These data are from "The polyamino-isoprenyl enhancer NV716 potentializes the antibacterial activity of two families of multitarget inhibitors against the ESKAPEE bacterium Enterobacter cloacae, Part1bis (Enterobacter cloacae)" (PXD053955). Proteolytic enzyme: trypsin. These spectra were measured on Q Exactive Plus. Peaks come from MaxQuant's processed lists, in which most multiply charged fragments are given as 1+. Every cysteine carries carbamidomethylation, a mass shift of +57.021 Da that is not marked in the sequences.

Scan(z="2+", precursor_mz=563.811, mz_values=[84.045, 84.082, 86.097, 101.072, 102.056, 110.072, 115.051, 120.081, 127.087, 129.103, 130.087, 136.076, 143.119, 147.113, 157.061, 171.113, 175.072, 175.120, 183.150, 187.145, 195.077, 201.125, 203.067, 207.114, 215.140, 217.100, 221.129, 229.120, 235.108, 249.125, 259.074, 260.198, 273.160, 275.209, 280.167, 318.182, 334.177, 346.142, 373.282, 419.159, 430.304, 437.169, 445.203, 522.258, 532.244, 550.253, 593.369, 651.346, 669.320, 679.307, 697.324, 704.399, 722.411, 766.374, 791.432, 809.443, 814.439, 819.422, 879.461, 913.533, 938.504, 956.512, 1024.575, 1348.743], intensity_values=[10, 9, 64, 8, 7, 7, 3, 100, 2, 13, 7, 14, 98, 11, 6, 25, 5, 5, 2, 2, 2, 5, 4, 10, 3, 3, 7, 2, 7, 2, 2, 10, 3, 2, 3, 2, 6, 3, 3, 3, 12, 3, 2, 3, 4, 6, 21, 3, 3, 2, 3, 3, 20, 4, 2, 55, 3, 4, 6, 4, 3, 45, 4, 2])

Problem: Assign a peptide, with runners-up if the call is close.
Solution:
* GIFSEYGLLK - 99%

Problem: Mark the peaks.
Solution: 120.081 F immonium | 143.119 a2 | 86.097 L/I immonium | 809.443 y7 | 956.512 y8 | 171.113 b2 | 593.369 y5 | 722.411 y6 | 136.076 Y immonium | 129.103 y1-H2O | 430.304 y4 | 147.113 y1 | 207.114 FS-CO internal | 84.045 E-H2O immonium | 260.198 y2 | 84.082 K-NH3 immonium | 235.108 FS internal | 102.056 E immonium | 130.087 y1-NH3 | 334.177 YGL internal | 437.169 SEYG internal | 373.282 y3 | 697.324 b6 | 704.399 y6-H2O | 938.504 y8-H2O | 791.432 y7-H2O | 318.182 b3 | 679.307 b6-H2O

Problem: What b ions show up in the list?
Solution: b2, b3 and b6.

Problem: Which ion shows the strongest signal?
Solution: m/z 120.081 corresponds to F immonium, i.e. the immonium ion of phenylalanine.

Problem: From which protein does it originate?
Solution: Adenylosuccinate lyase (WP5S18C02_19120, A0A6S5JIX5), residues 25 to 34; number of other genes with the same peptide: 6.